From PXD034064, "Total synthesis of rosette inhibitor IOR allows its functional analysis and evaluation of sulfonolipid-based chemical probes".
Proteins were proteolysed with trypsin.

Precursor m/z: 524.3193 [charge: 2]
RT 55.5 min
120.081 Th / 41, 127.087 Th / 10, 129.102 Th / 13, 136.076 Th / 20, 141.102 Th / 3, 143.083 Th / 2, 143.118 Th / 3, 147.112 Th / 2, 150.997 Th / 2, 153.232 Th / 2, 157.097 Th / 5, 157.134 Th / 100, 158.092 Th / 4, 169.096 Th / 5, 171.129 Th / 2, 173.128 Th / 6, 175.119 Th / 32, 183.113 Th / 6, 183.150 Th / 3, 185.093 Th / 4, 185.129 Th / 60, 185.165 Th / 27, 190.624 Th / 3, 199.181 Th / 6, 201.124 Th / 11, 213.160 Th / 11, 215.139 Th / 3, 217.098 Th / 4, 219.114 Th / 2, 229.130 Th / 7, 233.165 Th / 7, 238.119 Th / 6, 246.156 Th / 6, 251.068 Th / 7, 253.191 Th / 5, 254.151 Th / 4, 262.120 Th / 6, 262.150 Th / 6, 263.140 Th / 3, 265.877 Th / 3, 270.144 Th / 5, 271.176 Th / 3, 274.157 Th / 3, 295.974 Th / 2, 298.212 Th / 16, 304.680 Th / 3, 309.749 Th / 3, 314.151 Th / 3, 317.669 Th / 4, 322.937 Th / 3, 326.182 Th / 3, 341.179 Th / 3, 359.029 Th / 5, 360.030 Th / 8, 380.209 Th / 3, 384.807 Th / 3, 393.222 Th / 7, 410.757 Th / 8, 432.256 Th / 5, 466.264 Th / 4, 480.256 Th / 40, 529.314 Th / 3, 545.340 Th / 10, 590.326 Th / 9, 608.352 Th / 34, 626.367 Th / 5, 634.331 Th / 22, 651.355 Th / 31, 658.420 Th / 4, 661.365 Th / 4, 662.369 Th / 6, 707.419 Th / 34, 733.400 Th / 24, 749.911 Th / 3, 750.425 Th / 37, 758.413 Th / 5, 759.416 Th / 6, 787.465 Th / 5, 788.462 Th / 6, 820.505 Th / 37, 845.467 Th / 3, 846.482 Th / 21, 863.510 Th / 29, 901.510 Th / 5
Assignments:
ion	m/z
y1+	175.119
y2+	246.156
y3+	393.222
y4+	480.256
y5+	651.355
y5++	326.182
y6+	750.425
y7+	863.510
y7++	432.256
b2+	185.129
b3+	298.212
y1-NH3+	158.092
y2-NH3+	229.130
y5-NH3+	634.331
y5-NH3++	317.669
y6-NH3+	733.400
y7-NH3+	846.482
a2+	157.134
int. IV-CO	185.165
int. IV	213.160
int. FA	219.114
int. VK[Carbamyl]	271.176
immonium F	120.081
Candidate sequences:
#1 AIIVK[Carbamyl]SFAR - very likely, 90%
Backbone bonds with an ion: 7 of 8
Protein: Aconitate hydratase, mitochondrial (PTSG_09116, F2UMS1)
Residues: 682-690
Protein's organism: Salpingoeca rosetta
Observed mass: 1046.624 Da
Residues the ladder does not order: A1-I2